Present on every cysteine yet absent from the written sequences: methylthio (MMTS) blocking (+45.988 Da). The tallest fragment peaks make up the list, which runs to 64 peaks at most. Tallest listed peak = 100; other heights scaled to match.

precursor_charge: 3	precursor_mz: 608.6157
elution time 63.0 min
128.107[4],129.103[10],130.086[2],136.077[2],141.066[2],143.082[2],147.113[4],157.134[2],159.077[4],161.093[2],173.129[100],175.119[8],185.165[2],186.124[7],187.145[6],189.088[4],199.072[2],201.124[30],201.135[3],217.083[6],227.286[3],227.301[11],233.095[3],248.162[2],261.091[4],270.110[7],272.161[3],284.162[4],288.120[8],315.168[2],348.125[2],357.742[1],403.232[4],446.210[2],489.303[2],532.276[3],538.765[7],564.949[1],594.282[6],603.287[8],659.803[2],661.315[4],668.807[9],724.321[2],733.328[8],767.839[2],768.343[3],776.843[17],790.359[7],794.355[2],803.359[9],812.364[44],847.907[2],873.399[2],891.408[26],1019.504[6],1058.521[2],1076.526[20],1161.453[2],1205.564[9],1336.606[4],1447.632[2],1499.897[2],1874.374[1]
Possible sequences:
#1 SIASEMEGKTEEEVER, 99%
Modifications: none
Molecular formula: C73H122N20O32S
Calculated mass: 1822.8255 Da
Precursor error: -0.1 ppm
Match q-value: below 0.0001
Observed mass: 1822.825 Da
Order taken from the database: S1-I2, V14-E15
Labelled peaks:
141.066  int. AS-H2O
159.077  int. AS
173.129  a2
175.119  y1
186.124  int. GK
189.088  int. SE-CO
199.072  int. SE-H2O
201.124  b2
217.083  int. SE
233.095  int. EM-CO
261.091  int. EM
270.110  int. ASE-H2O
272.161  b3
288.120  int. ASE
315.168  int. EGK
348.125  int. SEM
403.232  y3
446.210  y7++
532.276  y4
538.765  y9++
594.282  y10-H2O++
603.287  y10++
659.803  y11-H2O++
661.315  y5
668.807  y11++
724.321  y12-H2O++
733.328  y12++
767.839  y13-H2O++
768.343  y13-H2O++ isotope
776.843  y13++
790.359  y6
803.359  y14-H2O++
812.364  y14++
873.399  y7-H2O
891.408  y7
1019.504  y8
1058.521  y9-H2O
1076.526  y9
1205.564  y10
1336.606  y11
1447.632  y12-H2O

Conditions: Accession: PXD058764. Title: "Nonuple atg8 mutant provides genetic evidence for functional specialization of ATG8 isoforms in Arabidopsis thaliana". Biological source: Arabidopsis thaliana. Proteins were proteolysed with trypsin. Fragment spectra were generated by HCD and measured on Orbitrap Exploris 480.